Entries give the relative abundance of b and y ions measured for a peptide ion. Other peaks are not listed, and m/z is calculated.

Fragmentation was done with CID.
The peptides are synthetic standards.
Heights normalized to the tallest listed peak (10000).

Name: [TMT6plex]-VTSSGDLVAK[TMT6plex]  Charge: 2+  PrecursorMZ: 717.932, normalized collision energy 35
> 329.239 2200 [b1]
> 376.276 3000 [y1]
> 430.286 1200 [b2]
> 447.313 3899 [y2]
> 517.318 1100 [b3]
> 546.381 1801 [y3]
> 604.350 1000 [b4]
> 659.465 9702 [y4]
> 661.372 700 [b5]
> 774.492 600 [y5]
> 776.399 10000 [b6]
> 831.514 1500 [y6]
> 889.483 2500 [b7]
> 918.546 1600 [y7]
> 988.551 3501 [b8]
> 1005.578 2100 [y8]
> 1059.588 2000 [b9]
> 1106.625 5298 [y9]

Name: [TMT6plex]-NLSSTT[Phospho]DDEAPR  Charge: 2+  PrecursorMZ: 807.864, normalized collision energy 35
> 272.172 1700 [y2]
> 343.209 4399 [y3]
> 344.213 2200 [b1]
> 442.163 300 [y7^2]
> 457.297 2700 [b2]
> 472.251 10000 [y4]
> 492.687 500 [y8^2]
> 536.203 200 [y9^2]
> 544.329 3601 [b3]
> 579.719 600 [y10^2]
> 587.278 7900 [y5]
> 631.361 1200 [b4]
> 636.261 1100 [y11^2]
> 702.305 8101 [y6]
> 732.409 1700 [b5]
> 883.319 500 [y7]
> 913.423 300 [b6]
> 984.367 400 [y8]
> 1028.450 3999 [b7]
> 1071.399 1400 [y9]
> 1143.477 4399 [b8]
> 1158.431 1400 [y10]
> 1271.515 700 [y11]
> 1272.519 2300 [b9]
> 1343.557 2700 [b10]
> 1440.609 400 [b11]

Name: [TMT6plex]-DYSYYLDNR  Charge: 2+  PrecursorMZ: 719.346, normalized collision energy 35
> 289.162 5098 [y2]
> 345.197 900 [b1]
> 404.189 100 [y3]
> 508.260 300 [b2]
> 517.273 200 [y4]
> 595.292 500 [b3]
> 680.336 400 [y5]
> 758.356 1700 [b4]
> 843.400 200 [y6]
> 921.419 1000 [b5]
> 930.432 400 [y7]
> 1034.503 800 [b6]
> 1093.495 700 [y8]
> 1149.530 10000 [b7]
> 1263.573 400 [b8]

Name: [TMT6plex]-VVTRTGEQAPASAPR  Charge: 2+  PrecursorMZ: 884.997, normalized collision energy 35
> 272.172 617 [y2]
> 329.239 1975 [b1]
> 343.209 494 [y3]
> 428.307 1975 [b2]
> 430.241 617 [y4]
> 486.787 494 [b7^2]
> 501.278 247 [y5]
> 529.355 988 [b3]
> 542.773 370 [y11^2]
> 550.817 864 [b8^2]
> 586.335 988 [b9^2]
> 598.331 3086 [y6]
> 620.823 494 [y12^2]
> 634.862 370 [b10^2]
> 669.368 2222 [y7]
> 670.380 2839 [b11^2]
> 671.347 988 [y13^2]
> 685.456 1605 [b4]
> 713.896 6172 [b12^2]
> 720.881 864 [y14^2]
> 749.415 5063 [b13^2]
> 786.503 741 [b5]
> 797.426 10000 [y8]
> 843.525 1235 [b6]
> 926.469 617 [y9]
> 972.568 7900 [b7]
> 983.490 2469 [y10]
> 1084.538 4939 [y11]
> 1100.626 1357 [b8]
> 1171.663 2469 [b9]
> 1240.639 247 [y12]
> 1268.716 123 [b10]
> 1339.753 741 [b11]
> 1341.687 494 [y13]
> 1426.785 988 [b12]
> 1440.755 247 [y14]
> 1497.822 2715 [b13]
> 1594.875 1357 [b14]

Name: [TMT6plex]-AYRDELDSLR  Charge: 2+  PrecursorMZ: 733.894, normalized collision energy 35
> 288.203 200 [y2]
> 301.207 300 [b1]
> 375.235 8101 [y3]
> 432.724 200 [b5^2]
> 464.271 400 [b2]
> 489.266 200 [b6^2]
> 490.262 300 [y4]
> 546.780 2100 [b7^2]
> 583.794 100 [y9^2]
> 590.296 400 [b8^2]
> 603.346 2400 [y5]
> 620.372 1300 [b3]
> 646.838 1100 [b9^2]
> 735.399 200 [b4]
> 847.416 1500 [y7]
> 864.441 1000 [b5]
> 977.525 300 [b6]
> 1092.552 10000 [b7]
> 1179.584 300 [b8]
> 1292.668 900 [b9]

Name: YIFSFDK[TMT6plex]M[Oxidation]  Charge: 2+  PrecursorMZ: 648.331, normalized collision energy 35
> 277.155 2400 [b2]
> 393.207 1400 [y4^2]
> 424.223 1200 [b3]
> 436.723 500 [y5^2]
> 510.257 10000 [y6^2]
> 511.255 8101 [b4]
> 523.311 2600 [y2]
> 565.808 3701 [b7^2]
> 566.799 1100 [y7^2]
> 638.338 4399 [y3]
> 658.324 300 [b5]
> 773.350 1100 [b6]
> 785.406 3101 [y4]
> 872.439 4900 [y5]
> 1019.507 4399 [y6]
> 1130.608 1700 [b7]
> 1132.591 400 [y7]

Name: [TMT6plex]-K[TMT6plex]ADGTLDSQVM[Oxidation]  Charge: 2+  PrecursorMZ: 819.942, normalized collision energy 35
> 265.122 400 [y2]
> 480.212 400 [y4]
> 522.826 400 [b6^2]
> 580.340 10000 [b7^2]
> 587.428 400 [b1]
> 623.856 800 [b8^2]
> 658.465 400 [b2]
> 687.885 7402 [b9^2]
> 737.419 9800 [b10^2]
> 773.492 5200 [b3]
> 866.392 1200 [y8]
> 931.561 400 [b5]
> 1044.645 600 [b6]
> 1159.672 2000 [b7]
> 1246.704 400 [b8]
> 1374.763 800 [b9]
> 1473.831 200 [b10]

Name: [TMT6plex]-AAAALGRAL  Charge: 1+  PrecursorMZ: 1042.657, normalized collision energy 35
> 301.207 400 [b1]
> 372.244 1801 [b2]
> 416.262 300 [y4]
> 443.282 3701 [b3]
> 514.319 6499 [b4]
> 529.346 400 [y5]
> 600.383 700 [y6]
> 627.403 6201 [b5]
> 671.420 600 [y7]
> 684.424 2600 [b6]
> 742.457 1000 [y8]
> 840.525 10000 [b7]
> 911.562 3701 [b8]

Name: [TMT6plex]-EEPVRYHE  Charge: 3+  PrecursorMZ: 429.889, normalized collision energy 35
> 148.060 2500 [y1]
> 285.119 600 [y2]
> 302.646 200 [y4^2]
> 352.180 800 [y5^2]
> 359.213 2100 [b1]
> 400.706 5601 [y6^2]
> 448.183 600 [y3]
> 465.227 700 [y7^2]
> 488.255 8101 [b2]
> 502.274 2100 [b6^2]
> 570.804 10000 [b7^2]
> 585.308 500 [b3]
> 604.284 700 [y4]
> 684.377 200 [b4]
> 703.352 300 [y5]
> 800.405 200 [y6]

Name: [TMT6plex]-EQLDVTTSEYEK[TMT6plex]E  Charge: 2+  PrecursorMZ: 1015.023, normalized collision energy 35
> 359.213 1035 [b1]
> 487.271 1724 [b2]
> 505.318 1724 [y2]
> 600.355 1724 [b3]
> 634.361 1379 [y3]
> 715.382 10000 [b4]
> 771.890 690 [y11^2]
> 797.424 2759 [y4]
> 814.451 2759 [b5]
> 835.920 345 [y12^2]
> 915.498 2069 [b6]
> 926.467 1379 [y5]
> 941.496 6895 [b12^2]
> 1103.578 345 [b8]
> 1114.547 2413 [y7]
> 1215.594 4482 [y8]
> 1232.621 1379 [b9]
> 1314.663 5518 [y9]
> 1395.684 1035 [b10]
> 1429.690 1724 [y10]
> 1524.727 1379 [b11]
> 1542.774 1035 [y11]
> 1670.832 690 [y12]

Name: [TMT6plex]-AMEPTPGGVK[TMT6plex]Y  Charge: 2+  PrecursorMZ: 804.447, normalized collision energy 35
> 301.207 1300 [b1]
> 425.255 300 [y6^2]
> 432.248 2400 [b2]
> 524.305 100 [y8^2]
> 539.339 1400 [y2]
> 561.290 8301 [b3]
> 638.407 400 [y3]
> 658.343 500 [b4]
> 695.429 500 [y4]
> 713.910 5400 [b10^2]
> 752.450 400 [y5]
> 759.391 2400 [b5]
> 849.503 5200 [y6]
> 913.465 200 [b7]
> 950.551 400 [y7]
> 970.487 400 [b8]
> 1047.604 10000 [y8]
> 1069.555 700 [b9]
> 1176.646 900 [y9]
> 1307.687 1200 [y10]

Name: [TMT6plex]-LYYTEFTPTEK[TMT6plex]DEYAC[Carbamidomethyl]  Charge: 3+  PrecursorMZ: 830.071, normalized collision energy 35
> 250.086 300 [y2]
> 343.254 300 [b1]
> 413.149 400 [y3]
> 506.318 200 [b2]
> 542.192 100 [y4]
> 572.263 200 [y7^2]
> 657.218 900 [y5]
> 669.381 400 [b3]
> 671.313 2600 [y9^2]
> 721.837 1801 [y10^2]
> 770.429 2100 [b4]
> 795.371 1000 [y11^2]
> 859.893 200 [y12^2]
> 899.471 1000 [b5]
> 910.417 300 [y13^2]
> 916.498 3000 [b11^2]
> 974.011 300 [b12^2]
> 991.948 300 [y14^2]
> 1014.476 600 [y6]
> 1038.532 3201 [b13^2]
> 1046.540 1200 [b6]
> 1073.480 500 [y15^2]
> 1120.064 10000 [b14^2]
> 1143.519 200 [y7]
> 1147.587 1400 [b7]
> 1155.583 5601 [b15^2]
> 1244.567 100 [y8]
> 1341.619 600 [y9]
> 1442.667 200 [y10]

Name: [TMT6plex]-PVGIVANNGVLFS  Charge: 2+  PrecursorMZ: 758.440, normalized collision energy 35
> 366.202 2222 [y3]
> 426.291 2222 [b2]
> 522.292 2222 [y5]
> 596.397 3333 [b4]
> 636.335 2222 [y6]
> 695.465 5553 [b5]
> 766.502 2222 [b6]
> 821.415 2222 [y8]
> 880.545 2222 [b7]
> 920.484 2222 [y9]
> 994.588 1111 [b8]
> 1150.678 10000 [b10]
> 1263.762 4443 [b11]

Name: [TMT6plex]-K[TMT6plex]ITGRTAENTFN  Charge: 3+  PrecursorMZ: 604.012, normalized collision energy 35
> 280.129 933 [y2]
> 294.218 1200 [b1^2]
> 350.760 933 [b2^2]
> 401.284 1067 [b3^2]
> 429.794 1200 [b4^2]
> 495.220 533 [y4]
> 505.239 3734 [y9^2]
> 507.845 533 [b5^2]
> 555.762 267 [y10^2]
> 558.369 400 [b6^2]
> 587.428 1600 [b1]
> 593.887 800 [b7^2]
> 658.409 2134 [b8^2]
> 695.299 267 [y6]
> 700.512 2933 [b2]
> 715.430 4001 [b9^2]
> 765.954 10000 [b10^2]
> 796.347 267 [y7]
> 801.560 267 [b3]
> 839.488 3734 [b11^2]
> 1009.470 267 [y9]
> 1110.517 267 [y10]
> 1223.601 267 [y11]